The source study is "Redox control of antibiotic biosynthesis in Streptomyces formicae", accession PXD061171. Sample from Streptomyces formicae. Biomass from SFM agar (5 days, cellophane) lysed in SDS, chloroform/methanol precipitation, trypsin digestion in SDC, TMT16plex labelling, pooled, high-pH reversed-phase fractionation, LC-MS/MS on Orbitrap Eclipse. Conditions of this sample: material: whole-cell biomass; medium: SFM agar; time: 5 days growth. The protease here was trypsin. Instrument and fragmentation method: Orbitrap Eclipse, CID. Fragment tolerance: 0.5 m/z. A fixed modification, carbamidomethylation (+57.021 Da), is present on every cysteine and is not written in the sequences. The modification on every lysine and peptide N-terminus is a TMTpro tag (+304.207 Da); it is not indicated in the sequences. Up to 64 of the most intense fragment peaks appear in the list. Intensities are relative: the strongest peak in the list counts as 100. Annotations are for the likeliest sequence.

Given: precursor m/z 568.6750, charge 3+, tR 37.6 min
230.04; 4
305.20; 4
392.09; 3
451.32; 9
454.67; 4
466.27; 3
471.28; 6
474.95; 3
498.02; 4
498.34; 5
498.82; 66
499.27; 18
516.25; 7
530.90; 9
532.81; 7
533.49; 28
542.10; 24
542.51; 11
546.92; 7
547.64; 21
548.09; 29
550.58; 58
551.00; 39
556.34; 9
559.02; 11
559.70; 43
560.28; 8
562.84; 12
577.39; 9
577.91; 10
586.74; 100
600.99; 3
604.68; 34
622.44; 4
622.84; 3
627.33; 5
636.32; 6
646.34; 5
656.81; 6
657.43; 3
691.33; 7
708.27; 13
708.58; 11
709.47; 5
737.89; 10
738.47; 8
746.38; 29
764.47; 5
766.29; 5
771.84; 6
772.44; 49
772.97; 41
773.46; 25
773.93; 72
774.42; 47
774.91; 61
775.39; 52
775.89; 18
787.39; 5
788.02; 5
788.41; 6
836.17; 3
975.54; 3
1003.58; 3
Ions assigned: 451.32 y1 +K; 708.27 y3 +QE; 656.81 y6^2 +KGD; 498.82 b4^2; 627.33 b6^2 +QE
Candidate: SKGDQEK
Probability: 90%
Theoretical neutral mass: 1703.0035 Da | Matched intensity: 9% | Bond coverage: 3 of 6 | Protein: Elongation factor G (fusA, A0ABY3WDV1) | Organism: Streptomyces formicae | Observed mass: 1703.003 Da | Residues the ladder does not order: K2-D4, Q5-E6